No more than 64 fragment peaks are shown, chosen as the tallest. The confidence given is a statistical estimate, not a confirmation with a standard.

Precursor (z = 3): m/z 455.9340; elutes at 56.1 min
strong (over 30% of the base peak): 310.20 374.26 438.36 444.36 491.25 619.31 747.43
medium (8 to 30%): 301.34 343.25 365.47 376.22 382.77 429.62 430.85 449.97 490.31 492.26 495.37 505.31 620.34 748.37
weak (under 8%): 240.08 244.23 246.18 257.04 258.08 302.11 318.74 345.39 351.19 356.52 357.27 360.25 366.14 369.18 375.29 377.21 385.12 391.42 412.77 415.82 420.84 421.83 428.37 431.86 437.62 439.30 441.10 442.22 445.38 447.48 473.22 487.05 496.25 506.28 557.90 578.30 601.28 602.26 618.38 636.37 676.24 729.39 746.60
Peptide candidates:
1. [+229.1629]-M[+15.9949]ELEIEK[+229.1629] (confidence 60%)
2. [+229.1629]-DQFQLEK[+229.1629] (confidence 25%)
3. [+229.1629]-EIFQNEK[+229.1629] (confidence 10%)
Observed mass: 1364.780 Da
Ion assignments for the first candidate: 376.22: y1 | 505.31: y2 | 618.38: y3 | 747.43: y4 | 374.26: y4^2 | 430.85: y5^2 | 495.37: y6^2 | 619.31: b3 | 310.20: b3^2 or y3^2 | 449.97: precursor-H2O^3 | 620.34: b3 isotope

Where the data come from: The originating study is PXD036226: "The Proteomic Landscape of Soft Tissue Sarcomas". The specimen is from Homo sapiens. Sample conditions: material: formalin-fixed paraffin-embedded tumour tissue; clinical group: soft tissue sarcoma; mixed: 10 sarcoma patient samples plus pooled reference; fraction: high-pH fraction 05. Digestion: trypsin. Measured on Orbitrap Fusion Lumos (CID). The fragment scans are low resolution (about ±0.5 m/z).